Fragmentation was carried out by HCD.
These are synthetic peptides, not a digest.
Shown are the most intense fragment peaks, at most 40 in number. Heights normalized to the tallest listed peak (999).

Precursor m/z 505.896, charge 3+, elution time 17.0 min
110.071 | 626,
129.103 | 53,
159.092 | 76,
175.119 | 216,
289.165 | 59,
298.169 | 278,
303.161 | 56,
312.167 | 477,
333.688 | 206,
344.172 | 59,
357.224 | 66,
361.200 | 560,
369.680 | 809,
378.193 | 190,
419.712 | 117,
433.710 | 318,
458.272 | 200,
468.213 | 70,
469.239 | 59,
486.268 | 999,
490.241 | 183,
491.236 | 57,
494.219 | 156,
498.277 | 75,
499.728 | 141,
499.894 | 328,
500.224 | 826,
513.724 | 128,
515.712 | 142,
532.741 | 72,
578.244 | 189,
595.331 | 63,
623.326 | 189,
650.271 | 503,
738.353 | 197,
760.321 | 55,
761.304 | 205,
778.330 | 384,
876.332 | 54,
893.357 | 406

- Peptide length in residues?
  Length: 11 residues.

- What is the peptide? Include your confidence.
    RISEHDQC[+57.0215]EWR [99%]

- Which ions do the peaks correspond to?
  y_1 (175.119); y_2 (361.200); y_3 (490.241); y_4 (650.271); y_5 (778.330); y_6 (893.357); y_7++ (515.712); b_3 (357.224); b_4 (486.268); b_5 (623.326); b_5++ (312.167); b_6 (738.353); b_6++ (369.680); b_7++ (433.710); b_8++ (513.724); b_9++ (578.244); y_2-NH3 (344.172); y_5-H2O (760.321); y_5-NH3 (761.304); y_6-NH3 (876.332); b_4-NH3 (469.239); b_5-H2O++ (303.161); a_4 (458.272); a_5 (595.331); p-H2O+++ (499.894); p-NH3+++ (500.224); immonium H (110.071); immonium W (159.092)

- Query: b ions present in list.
  b3, b4, b5, b6, b7, b8 and b9.